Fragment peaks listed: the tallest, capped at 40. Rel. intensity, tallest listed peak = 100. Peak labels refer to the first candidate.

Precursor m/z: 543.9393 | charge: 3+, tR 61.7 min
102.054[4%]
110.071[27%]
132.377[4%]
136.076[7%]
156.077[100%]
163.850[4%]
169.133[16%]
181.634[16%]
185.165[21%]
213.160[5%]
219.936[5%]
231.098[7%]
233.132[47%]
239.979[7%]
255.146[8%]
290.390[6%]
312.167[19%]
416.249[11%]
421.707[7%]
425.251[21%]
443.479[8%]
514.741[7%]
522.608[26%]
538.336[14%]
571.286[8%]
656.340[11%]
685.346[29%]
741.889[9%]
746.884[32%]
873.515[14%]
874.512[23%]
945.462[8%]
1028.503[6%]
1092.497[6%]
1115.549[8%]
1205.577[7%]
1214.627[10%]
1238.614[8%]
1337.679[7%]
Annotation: 102.054: E immonium; 110.071: H immonium; 136.076: Y immonium; 156.077: y1; 233.132: a2; 255.146: y2; 312.167: y3; 425.251: y4; 522.608: prec-CH4SO+++; 538.336: y5; 685.346: y12++; 741.889: y13++
Possible peptides:
1. M(ox)IYRPDNGEILGVH - 0.99
Molecular formula: C71H112N20O22S
Calculated monoisotopic mass: 1628.7981 Da
Matched intensity: 53%
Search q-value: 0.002
Stretches of unproven order: Y3-E9

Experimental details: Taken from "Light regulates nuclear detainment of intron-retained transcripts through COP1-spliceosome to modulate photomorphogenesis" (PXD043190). The origin of the sample is Arabidopsis thaliana. Sample details: genotype: DCS1 overexpression (YFP tag); treatment: immunoprecipitation bait DCS1 (YFP tag). Enzyme: trypsin. The fragmentation method was HCD, and the measurements were made on Orbitrap Fusion.